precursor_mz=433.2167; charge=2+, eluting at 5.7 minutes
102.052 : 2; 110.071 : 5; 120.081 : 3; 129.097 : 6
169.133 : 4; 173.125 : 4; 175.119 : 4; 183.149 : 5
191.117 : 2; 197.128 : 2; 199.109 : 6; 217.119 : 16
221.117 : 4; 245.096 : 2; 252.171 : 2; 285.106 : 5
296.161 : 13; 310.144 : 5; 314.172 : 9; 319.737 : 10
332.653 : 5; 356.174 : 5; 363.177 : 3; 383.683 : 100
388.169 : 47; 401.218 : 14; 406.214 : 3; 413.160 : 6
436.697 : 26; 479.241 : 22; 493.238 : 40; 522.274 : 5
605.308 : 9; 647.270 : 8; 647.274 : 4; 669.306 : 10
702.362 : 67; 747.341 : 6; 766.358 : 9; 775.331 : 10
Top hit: VPM[+15.9949]M[+15.9949]SLR
Chance of being right: 95%
PTMs: oxidation on M3 and oxidation on M4 | Chemical formula: C35H64N10O11S2 | Calculated mass: 864.4197 Da | Precursor error: -1.0 ppm | Bond coverage: 4 of 6 | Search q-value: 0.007
Peaks accounted for: 169.13: a2; 175.12: y1; 197.13: b2; 383.68: y6^2; 401.22: precursor-CH4SO^2; 522.27: y4; 605.31: y5-CH4SO; 669.31: y5; 702.36: y6-CH4SO; 766.36: y6

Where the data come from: Protease used: trypsin.